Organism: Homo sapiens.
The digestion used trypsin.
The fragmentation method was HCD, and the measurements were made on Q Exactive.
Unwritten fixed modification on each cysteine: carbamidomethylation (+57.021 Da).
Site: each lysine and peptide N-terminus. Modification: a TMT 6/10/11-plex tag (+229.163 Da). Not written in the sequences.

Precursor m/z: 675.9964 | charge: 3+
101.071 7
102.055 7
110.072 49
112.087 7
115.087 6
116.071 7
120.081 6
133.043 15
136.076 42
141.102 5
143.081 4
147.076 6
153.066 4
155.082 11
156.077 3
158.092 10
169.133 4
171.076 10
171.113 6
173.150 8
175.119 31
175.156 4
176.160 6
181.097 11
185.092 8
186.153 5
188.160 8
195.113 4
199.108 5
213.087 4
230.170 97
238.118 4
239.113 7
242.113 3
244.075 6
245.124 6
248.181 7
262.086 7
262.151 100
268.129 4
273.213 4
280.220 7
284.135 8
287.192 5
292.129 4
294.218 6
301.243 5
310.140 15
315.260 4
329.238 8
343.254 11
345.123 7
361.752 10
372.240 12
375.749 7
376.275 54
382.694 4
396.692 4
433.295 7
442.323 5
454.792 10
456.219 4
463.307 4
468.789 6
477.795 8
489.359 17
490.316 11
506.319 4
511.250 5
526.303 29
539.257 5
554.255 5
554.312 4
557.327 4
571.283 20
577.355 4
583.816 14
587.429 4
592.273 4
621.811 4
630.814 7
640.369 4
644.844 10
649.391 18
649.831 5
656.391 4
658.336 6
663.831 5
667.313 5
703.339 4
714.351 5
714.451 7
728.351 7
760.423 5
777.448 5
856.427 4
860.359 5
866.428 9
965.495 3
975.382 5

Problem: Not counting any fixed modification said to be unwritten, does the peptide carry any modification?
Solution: Yes, namely deamidation on N4.

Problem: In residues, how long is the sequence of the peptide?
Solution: 12 residues in total.

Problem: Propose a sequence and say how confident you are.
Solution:
1. KYWN[+0.9840]DCEPPDSR (almost certain)

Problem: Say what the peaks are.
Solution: 262.151 = y2, 230.170 = cleaved tag, 136.076 = immonium Y, 175.119 = y1, 526.303 = b4^2+, 571.283 = y5, 133.043 = immonium C(cam), 310.140 = int(PPD), 583.816 = b5^2+, 158.092 = y1-17, 102.055 = immonium E, 728.351 = b7^2+, 112.087 = immonium R-17, 375.749 = b2^2+, 468.789 = b3^2+, 245.124 = y2-17, 294.218 = b1^2+, 554.255 = y5-17, 975.382 = y8, 663.831 = b6^2+, 860.359 = y7, 587.429 = b1, 456.219 = y4-18

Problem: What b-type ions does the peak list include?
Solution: b1, b2, b3, b4, b5, b6 and b7.